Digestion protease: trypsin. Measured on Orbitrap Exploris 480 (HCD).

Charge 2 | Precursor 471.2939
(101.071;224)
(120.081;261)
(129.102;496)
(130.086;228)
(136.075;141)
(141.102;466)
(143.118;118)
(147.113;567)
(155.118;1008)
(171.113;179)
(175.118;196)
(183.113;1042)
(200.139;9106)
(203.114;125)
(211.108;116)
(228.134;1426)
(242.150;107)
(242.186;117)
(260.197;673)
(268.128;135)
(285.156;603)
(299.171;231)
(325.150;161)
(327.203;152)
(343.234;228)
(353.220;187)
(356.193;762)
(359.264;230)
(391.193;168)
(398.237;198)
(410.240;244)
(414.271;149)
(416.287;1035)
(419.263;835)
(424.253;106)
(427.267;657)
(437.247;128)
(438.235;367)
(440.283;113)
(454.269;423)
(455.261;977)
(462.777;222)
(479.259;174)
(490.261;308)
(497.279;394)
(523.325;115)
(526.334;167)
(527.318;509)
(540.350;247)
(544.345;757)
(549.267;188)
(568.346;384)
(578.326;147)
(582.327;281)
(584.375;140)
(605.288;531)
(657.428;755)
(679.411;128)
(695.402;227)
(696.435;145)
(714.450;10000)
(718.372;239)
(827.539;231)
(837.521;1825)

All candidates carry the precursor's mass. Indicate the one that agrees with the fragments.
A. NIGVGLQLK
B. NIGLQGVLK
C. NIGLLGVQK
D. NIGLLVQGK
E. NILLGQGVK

Option: B; peptide: NIGLQGVLK. Matched b and y ion counts: 8 for A, 12 for B, 10 for C, 9 for D and 5 for E.

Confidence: firm, 99%
Peak assignments:
m/z 101.071: imm Q
m/z 129.102: y1-H2O
m/z 130.086: y1-NH3
m/z 143.118: internal-IG-CO
m/z 147.113: y1
m/z 171.113: internal-IG
m/z 200.139: a2
m/z 211.108: b2-NH3
m/z 228.134: b2
m/z 242.150: internal-LQ
m/z 242.186: y2-H2O
m/z 260.197: y2
m/z 268.128: b3-NH3
m/z 285.156: b3
m/z 299.171: internal-GLQ
m/z 356.193: internal-GLQG
m/z 359.264: y3
m/z 398.237: b4
m/z 414.271: y8 2+
m/z 416.287: y4
m/z 462.777: parent-NH3 2+
m/z 527.318: y5-NH3
m/z 544.345: y5
m/z 657.428: y6
m/z 714.450: y7
m/z 827.539: y8